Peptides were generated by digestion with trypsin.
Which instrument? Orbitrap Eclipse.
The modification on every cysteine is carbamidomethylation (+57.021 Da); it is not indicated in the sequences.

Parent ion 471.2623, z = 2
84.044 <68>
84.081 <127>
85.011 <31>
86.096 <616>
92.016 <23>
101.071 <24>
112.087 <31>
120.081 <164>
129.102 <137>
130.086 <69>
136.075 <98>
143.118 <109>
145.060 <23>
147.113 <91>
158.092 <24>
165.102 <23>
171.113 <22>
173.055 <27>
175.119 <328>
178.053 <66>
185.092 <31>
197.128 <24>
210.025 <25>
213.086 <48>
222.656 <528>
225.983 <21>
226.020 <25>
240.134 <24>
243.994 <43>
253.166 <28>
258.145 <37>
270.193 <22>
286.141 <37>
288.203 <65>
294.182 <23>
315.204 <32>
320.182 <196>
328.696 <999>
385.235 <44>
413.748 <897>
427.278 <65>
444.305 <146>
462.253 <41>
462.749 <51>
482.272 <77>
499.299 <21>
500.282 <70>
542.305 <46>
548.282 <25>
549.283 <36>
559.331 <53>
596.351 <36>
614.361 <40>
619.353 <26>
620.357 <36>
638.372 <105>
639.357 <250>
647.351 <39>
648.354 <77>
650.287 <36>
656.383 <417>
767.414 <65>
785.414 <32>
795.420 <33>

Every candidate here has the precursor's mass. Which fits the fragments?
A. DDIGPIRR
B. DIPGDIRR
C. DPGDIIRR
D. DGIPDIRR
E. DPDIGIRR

Answer: D
In terms of matched b and y ions, the counts are 4 for A, 5 for B, 5 for C, 9 for D and 5 for E.

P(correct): 0.98
Ions assigned:
- 86.096: immonium L/I
- 112.087: immonium R-NH3
- 143.118: int(GI-CO)
- 145.060: a2
- 158.092: y1-NH3
- 171.113: int(GI)
- 173.055: b2
- 175.119: y1
- 185.092: int(PD-CO)
- 213.086: int(PD)
- 258.145: a3
- 270.193: int(IR)
- 286.141: b3
- 320.182: y5-NH3++
- 328.696: y5++
- 385.235: y6++
- 413.748: y7++
- 427.278: y3-NH3
- 444.305: y3
- 462.253: precursor-H2O++
- 462.749: precursor-NH3++
- 482.272: int(PDIR)
- 542.305: y4-NH3
- 559.331: y4
- 638.372: y5-H2O
- 639.357: y5-NH3
- 656.383: y5